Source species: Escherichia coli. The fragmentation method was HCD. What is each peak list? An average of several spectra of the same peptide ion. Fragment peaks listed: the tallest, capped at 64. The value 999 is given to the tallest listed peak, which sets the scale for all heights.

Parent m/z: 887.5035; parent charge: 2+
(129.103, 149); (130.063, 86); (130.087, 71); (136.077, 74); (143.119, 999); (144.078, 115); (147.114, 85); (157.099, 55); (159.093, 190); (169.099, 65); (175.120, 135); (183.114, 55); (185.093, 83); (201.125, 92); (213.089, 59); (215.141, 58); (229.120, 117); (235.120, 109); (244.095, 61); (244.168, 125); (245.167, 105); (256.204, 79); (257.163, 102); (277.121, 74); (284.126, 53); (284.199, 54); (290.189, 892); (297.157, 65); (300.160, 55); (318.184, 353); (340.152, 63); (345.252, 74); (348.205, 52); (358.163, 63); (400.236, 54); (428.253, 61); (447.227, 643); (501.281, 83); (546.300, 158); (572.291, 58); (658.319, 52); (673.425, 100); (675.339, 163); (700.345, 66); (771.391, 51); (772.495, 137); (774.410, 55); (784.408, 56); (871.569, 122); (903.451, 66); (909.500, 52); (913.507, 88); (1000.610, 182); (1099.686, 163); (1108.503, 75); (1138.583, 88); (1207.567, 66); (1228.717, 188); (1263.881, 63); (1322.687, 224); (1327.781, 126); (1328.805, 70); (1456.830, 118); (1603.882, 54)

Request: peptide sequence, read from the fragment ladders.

The precursor at m/z 887.5035 with charge 2+ has a neutral mass of 1772.992 Da.

From a start of water plus a proton (19.018), the y ions read from the C-terminal end:
y1 147.114: +128.096 = K
y3 345.252: +198.138 = perhaps V + V
y? 673.425: +328.173 = a gap of unknown composition
y? 772.495: +99.070 = V
y? 871.569: +99.074 = V
y? 1000.610: +129.041 = E
y? 1099.686: +99.076 = V
y? 1228.717: +129.031 = E
y? 1327.781: +99.064 = V
y? 1456.830: +129.049 = E
y? 1603.882: +147.052 = F
From the final y ion to the full peptide (MH+): 170.12 = perhaps A + V, or G + L/I (order unknown)

The b series goes from the N-terminus, and its starting value is a proton (1.007):
b? 318.184: +317.177 = a gap of unknown composition
b? 447.227: +129.043 = E
b? 546.300: +99.073 = V
b? 675.339: +129.039 = E
b? 774.410: +99.071 = V
b? 903.451: +129.041 = E

Partial sequence: (170.12 Da)FEVEVEVV(328.173 Da)(198.138 Da)K.

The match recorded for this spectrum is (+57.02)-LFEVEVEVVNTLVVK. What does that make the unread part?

Gap 170.12 -> (+57.02)-L (170.106)
Gap 328.173 -> NTL (328.175)
Gap 198.138 -> VV (198.137)
The whole peptide comes to 1772.992 Da, against 1772.992 measured.

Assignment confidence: 0.99
Peaks accounted for: 143.119 (a1), 290.189 (a2), 447.227 (b3), 318.184 (b2), 1228.717 (y11), 1000.610 (y9), 675.339 (b5), 1099.686 (y10), 546.300 (b4), 129.103 (y1-H2O), 772.495 (y7), 1327.781 (y12), 871.569 (y8), 1456.830 (y13), 229.120 (internal-EV), 673.425 (y6), 201.125 (internal-EV-CO), 147.114 (y1), 345.252 (y3), 277.121 (internal-FE), 130.087 (y1-NH3), 1328.805 (y12 13C), 903.451 (b7), 340.152 (internal-EVE-H2O), 358.163 (internal-EVE), 428.253 (internal-VNTL), 215.141 (internal-TL), 774.410 (b6), 1603.882 (y14)